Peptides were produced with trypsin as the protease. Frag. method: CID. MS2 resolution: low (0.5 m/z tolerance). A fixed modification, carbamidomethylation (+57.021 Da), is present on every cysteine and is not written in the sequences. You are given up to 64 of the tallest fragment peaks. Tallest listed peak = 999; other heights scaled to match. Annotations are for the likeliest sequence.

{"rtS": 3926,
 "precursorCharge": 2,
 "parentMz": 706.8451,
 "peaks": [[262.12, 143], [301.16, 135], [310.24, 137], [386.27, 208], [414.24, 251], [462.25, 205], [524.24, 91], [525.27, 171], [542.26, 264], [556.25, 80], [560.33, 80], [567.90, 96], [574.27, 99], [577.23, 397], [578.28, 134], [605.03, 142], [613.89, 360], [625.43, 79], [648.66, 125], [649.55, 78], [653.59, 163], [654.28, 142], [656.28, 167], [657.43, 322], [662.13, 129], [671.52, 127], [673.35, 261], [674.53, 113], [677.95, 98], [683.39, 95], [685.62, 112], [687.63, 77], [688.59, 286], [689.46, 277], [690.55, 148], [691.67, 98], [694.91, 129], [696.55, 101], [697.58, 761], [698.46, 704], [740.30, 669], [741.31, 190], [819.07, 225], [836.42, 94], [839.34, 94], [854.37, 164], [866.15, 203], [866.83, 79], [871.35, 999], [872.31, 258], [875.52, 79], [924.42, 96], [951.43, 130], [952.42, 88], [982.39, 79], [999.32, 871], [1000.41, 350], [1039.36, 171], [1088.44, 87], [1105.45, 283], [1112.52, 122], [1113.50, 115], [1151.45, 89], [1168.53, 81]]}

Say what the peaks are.
y2+ (262.12), y4+ (462.25), y5+ (577.23), y6+ (740.30), y7+ (871.35), y8+ (999.32), y9+ (1112.52), y10++ (613.89), y11++ (657.43), b3+ (301.16), b4+ (414.24), b5+ (542.26), b6+ (673.35), b7+ (836.42), b8+ (951.43), b10+ (1151.45), y7-NH3+ (854.37), y8-NH3+ (982.39), b5-H2O+ (524.24), b5-NH3+ (525.27), b6-NH3+ (656.28), a4+ (386.27), prec-H2O++ (697.58), y5+ isotope (578.28), b6+ isotope (674.53), y6+ isotope (741.31), y7+ isotope (872.31), b8+ isotope (952.42), y8+ isotope (1000.41)

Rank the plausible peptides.
VSNLQMYDTVSR
Estimated probability: 0.99

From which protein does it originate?
Translation initiation factor eIF2B subunit epsilon (CGI_10004132, K1PI86), residues 279 to 290; it is shared, with other genes numbering 1.

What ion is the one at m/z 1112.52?
m/z 1112.52, ion y9+, the last 9 residues (LQMYDTVSR), charge 1+.

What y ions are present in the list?
y2, y4, y5, y6, y7, y8, y9, y10 and y11.